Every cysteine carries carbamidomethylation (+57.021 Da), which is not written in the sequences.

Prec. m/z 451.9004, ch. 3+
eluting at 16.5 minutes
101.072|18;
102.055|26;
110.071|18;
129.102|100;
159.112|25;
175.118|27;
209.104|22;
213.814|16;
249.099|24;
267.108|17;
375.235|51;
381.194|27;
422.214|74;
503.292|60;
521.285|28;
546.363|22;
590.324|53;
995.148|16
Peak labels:
y(1) +R	175.118
y(3) +TV	375.235
y(4) +Q	503.292
y(5) +S	590.324
b(2) +AH	209.104
b(5) +GGV	422.214
b(6) +V	521.285
Imm-Q	101.072
Imm-E	102.055
Imm-H	110.071
Best candidate: AHGGVVNESQTVR - 99%
Modified residues: none
Chemical formula: C55H92N20O20
Monoisotopic mass: 1352.6797 Da
Precursor mass error: -0.2 ppm
Intensity explained: 60%
Precursor neutral mass: 1352.679 Da
Stretches of unproven order: A1-H2, G3-V5, N7-E8, T11-V12

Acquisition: Species: Microbacterium sp. Experimental condition: strain: Viu2A. The proteins underwent trypsin digestion. Acquisition instrument: Q Exactive HF.